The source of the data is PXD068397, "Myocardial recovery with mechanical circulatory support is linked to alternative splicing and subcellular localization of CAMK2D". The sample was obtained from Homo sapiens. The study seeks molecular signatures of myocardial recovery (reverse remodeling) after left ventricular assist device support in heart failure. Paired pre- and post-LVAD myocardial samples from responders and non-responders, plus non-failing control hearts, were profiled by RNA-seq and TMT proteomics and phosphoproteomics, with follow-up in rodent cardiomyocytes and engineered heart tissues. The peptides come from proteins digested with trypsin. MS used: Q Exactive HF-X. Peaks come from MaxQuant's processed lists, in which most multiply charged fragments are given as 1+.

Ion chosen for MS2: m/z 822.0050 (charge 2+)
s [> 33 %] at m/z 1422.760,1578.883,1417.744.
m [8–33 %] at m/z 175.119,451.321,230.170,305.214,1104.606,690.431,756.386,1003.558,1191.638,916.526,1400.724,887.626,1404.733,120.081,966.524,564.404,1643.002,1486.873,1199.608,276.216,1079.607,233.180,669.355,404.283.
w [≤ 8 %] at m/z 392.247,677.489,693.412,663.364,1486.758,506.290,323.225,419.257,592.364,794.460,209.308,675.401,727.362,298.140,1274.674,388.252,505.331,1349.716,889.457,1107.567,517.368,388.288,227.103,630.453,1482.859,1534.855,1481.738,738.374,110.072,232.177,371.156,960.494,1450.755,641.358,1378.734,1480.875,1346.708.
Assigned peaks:
- y1 +K(+304.21), 451.321
- y2 +L, 564.404
- y3 +L, 677.489
- y5 +PL, 887.626
- b1 +(+304.21)-N, 419.257
- b2 +S, 506.290
- b3 +Y, 669.355
- b4 +S, 756.386
- b6 +PL, 966.524
- b7 +L, 1079.607
- b4-H2O, 738.374
- a3, 641.358
- p, 1643.002
- cleaved tag, 305.214
Peptide call: (+304.21)-NSYSPLLLK(+304.21) (confidence 99%)
Formula: C64[13C]14H129N13[15N]4O20 | Matched intensity: 20% | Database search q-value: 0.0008 | Residues whose order the peaks leave open: P5-L6